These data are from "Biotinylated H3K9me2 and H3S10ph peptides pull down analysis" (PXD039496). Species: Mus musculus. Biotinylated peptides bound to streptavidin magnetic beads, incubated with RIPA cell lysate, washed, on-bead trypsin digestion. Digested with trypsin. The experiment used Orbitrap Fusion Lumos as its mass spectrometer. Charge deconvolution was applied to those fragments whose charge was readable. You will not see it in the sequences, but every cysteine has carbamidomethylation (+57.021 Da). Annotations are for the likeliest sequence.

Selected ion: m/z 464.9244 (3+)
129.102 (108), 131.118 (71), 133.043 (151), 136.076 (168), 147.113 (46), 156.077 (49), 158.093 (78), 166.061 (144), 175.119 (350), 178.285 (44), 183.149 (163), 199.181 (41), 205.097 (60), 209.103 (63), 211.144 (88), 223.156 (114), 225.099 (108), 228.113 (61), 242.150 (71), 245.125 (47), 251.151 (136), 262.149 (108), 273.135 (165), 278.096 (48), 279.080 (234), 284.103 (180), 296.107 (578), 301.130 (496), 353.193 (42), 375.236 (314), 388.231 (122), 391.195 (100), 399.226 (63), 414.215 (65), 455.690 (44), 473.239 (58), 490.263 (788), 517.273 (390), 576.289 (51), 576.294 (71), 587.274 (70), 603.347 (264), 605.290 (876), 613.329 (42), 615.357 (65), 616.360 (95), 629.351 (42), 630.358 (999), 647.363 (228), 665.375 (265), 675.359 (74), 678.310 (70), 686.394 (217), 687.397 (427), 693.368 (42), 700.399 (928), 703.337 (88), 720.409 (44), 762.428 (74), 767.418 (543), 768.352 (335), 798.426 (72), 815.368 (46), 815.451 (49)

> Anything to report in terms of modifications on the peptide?
No, there is none to report.

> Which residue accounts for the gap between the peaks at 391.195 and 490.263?
The residue matching the gap of 99.068 is valine (V), residue mass 99.068.

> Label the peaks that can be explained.
mz,ion
158.093,y1-NH3
175.119,y1
225.099,b2
353.193,b3
391.195,y3
473.239,y4-NH3
490.263,y4
576.289,b6-H2O
603.347,y5
665.375,a7
675.359,b7-H2O
693.368,b7
700.399,y6

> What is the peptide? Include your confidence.
#1 HSKPGSVPIVSER (almost certain, 99%)